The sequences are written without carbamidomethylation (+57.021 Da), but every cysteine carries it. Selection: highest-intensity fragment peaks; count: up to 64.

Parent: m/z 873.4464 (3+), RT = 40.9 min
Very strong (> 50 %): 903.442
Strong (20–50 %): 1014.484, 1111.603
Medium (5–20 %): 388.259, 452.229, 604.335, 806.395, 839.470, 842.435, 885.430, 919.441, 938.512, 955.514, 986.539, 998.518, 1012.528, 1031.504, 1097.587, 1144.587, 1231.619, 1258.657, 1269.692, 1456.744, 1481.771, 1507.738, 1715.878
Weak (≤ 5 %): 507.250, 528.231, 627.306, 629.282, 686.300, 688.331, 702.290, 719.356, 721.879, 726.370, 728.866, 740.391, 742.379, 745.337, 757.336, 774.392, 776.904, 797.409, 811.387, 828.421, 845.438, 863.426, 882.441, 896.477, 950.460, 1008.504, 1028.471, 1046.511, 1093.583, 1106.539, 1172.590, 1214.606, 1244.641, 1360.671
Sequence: SKPE(+14.02)TGEVIGVFESLQPSDTDLGAK
Reliability: 0.35
Lower-ranked matches: SKPETGE(+14.02)VIGVFESLQPSDTDLGAK, 0.30; SK(+14.02)PETGEVIGVFESLQPSDTDLGAK, 0.20
The doubt is over which residue is modified.
Observed mass: 2617.317 Da
Peaks accounted for under the best match: {"388.259": "y4", "452.229": "y9^2", "507.250": "y10-H2O^2", "528.231": "internal PE(+14.02)TGE", "604.335": "y6", "629.282": "internal PSDTDL", "719.356": "y7", "728.866": "b14-H2O^2", "806.395": "y8", "842.435": "b8", "885.430": "y9-H2O", "903.442": "y9", "955.514": "b9", "1012.528": "b10", "1014.484": "y10-NH3", "1031.504": "y10", "1093.583": "b11-H2O", "1111.603": "b11", "1144.587": "y11", "1172.590": "b22^2", "1214.606": "y12-NH3", "1231.619": "y12", "1258.657": "b12", "1360.671": "y13", "1456.744": "b14-H2O", "1507.738": "y14", "1715.878": "b16"}

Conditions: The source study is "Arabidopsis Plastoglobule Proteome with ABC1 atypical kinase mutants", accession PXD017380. The material is from Arabidopsis thaliana. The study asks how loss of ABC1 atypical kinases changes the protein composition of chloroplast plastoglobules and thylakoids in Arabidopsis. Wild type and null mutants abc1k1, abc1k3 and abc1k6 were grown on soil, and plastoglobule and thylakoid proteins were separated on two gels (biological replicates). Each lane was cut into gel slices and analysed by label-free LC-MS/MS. Conditions of this sample: strain: Col-0; time: 2.5 weeks growth; medium: soil, 16 hour photoperiod. Proteolytic enzyme: trypsin. Instrument = Q Exactive.